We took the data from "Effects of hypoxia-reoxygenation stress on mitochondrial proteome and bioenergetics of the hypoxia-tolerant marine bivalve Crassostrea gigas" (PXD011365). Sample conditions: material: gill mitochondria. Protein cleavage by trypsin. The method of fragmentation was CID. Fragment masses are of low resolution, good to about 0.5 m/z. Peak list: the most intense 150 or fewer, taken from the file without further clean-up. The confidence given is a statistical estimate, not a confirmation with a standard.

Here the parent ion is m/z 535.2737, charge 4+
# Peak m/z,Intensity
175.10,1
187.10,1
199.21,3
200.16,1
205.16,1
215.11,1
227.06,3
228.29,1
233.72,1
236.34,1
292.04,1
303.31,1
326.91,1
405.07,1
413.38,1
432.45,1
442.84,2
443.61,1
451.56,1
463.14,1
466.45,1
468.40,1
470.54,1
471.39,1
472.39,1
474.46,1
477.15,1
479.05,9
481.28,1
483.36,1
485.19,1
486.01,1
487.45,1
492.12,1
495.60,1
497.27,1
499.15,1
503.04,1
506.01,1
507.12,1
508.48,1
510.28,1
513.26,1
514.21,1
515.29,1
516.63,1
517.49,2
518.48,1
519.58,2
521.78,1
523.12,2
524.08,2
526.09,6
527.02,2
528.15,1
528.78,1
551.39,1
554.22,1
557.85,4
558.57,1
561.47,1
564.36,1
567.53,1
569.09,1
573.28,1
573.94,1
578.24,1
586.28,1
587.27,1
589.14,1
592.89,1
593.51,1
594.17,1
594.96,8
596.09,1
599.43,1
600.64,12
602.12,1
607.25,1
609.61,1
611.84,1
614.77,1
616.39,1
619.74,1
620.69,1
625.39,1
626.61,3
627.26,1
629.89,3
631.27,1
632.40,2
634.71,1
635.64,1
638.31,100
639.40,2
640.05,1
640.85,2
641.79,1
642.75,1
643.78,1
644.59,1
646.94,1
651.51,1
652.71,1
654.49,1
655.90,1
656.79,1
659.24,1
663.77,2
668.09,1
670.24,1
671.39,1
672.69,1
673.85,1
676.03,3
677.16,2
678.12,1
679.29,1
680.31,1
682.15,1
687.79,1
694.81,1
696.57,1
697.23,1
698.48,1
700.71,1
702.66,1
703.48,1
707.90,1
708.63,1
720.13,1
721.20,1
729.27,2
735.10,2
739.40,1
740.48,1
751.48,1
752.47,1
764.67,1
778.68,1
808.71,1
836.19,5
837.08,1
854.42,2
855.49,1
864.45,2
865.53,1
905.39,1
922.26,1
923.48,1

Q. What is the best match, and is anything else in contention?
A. LILQDDDSTTRVEGEYKR (confidence 0.99)

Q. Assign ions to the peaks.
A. y(16)^3 at 638.31 | y(15)^3 at 600.64 | y(14)^2 at 836.19 | y(14)^3 at 557.85 | b(2) at 227.06 | b(11)^2 at 629.89 | a(2) at 199.21 | y(13)^3 at 519.58 | y(11)^3 at 442.84 | b(13)-H2O^2 at 735.10

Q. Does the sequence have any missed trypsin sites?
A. 2 found, after R11 and K17.